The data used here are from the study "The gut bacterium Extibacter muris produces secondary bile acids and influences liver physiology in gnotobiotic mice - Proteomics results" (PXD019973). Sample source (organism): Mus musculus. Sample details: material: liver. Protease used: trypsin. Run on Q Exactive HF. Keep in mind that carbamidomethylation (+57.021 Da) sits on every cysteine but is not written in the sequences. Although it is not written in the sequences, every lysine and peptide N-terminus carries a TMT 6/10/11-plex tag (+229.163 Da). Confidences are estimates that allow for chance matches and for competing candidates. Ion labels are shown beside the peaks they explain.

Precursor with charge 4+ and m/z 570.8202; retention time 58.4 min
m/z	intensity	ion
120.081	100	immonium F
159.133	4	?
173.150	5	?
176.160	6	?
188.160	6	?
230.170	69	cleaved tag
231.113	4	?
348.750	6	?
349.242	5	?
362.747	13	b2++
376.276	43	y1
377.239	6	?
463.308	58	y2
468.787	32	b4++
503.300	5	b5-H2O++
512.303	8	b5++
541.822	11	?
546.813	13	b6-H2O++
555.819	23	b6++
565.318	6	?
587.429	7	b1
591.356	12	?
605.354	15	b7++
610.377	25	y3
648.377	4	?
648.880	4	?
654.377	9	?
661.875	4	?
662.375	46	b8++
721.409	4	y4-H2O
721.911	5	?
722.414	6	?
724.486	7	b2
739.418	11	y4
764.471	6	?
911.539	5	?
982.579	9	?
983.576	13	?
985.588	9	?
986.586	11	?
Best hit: KHPDSSVNFAEFSK
Match confidence: near certain, 99%
Molecular formula: C95[13C]12H165N22[15N]3O29
Calculated monoisotopic mass: 2279.2519 Da
Precursor error: -0.1 ppm
Intensity explained: 76%
Backbone bonds with an ion: 11 of 13
Precursor neutral mass: 2279.252 Da
Residues the ladder does not order: P3-D4, F9-A10